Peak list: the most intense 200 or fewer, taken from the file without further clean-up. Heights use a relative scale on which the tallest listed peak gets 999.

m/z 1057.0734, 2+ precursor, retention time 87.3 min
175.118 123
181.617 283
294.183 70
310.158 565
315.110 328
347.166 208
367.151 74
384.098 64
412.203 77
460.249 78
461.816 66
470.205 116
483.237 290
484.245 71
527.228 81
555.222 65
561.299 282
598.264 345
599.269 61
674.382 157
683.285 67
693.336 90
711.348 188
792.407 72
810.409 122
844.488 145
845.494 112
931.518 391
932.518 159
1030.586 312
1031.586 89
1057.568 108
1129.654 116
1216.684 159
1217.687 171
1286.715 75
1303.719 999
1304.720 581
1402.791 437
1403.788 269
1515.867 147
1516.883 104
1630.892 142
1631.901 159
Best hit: AGK[Biotin]DLVSSVVSGLLTIGDR, fairly high, 90%
Modifications: biotinylation on K3
Error: +3.5 ppm
Explained intensity: 79%
Cleavages seen: 14 of 18
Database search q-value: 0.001
Precursor neutral mass: 2112.132 Da
Order not fixed by the main ion series: A1-K3, G12-L13, G17-D18
Fragment assignments: y13 1303.72 | y13 M+1 1304.72 | y14 1402.79 | y9 931.52 | b4 598.26 | y10 1030.59 | b3 483.24 | y5 561.30 | y14 M+1 1403.79 | y3 347.17 | b5 711.35 | y12 M+1 1217.69 | y12 1216.68 | y9 M+1 932.52 | y16 M+1 1631.90 | y6 674.38 | y15 1515.87 | y8 844.49 | y16 1630.89 | y1 175.12 | b6 810.41 | K[Biotin]D internal 470.21 | y11 1129.65 | y8 M+1 845.49 | y15 M+1 1516.88 | b5-H2O 693.34 | y10 M+1 1031.59 | GK[Biotin]D internal 527.23 | y4 460.25 | GK[Biotin] internal 412.20 | b6-H2O 792.41 | b4 M+1 599.27

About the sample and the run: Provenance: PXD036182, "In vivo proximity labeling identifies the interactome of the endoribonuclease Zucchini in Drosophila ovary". Sampled organism(s): Drosophila melanogaster. Sample details: material: ovary; extract: streptavidin-enriched biotinylated peptides. The proteins were cleaved with trypsin. Acquisition details: instrument Orbitrap Eclipse, fragmentation HCD.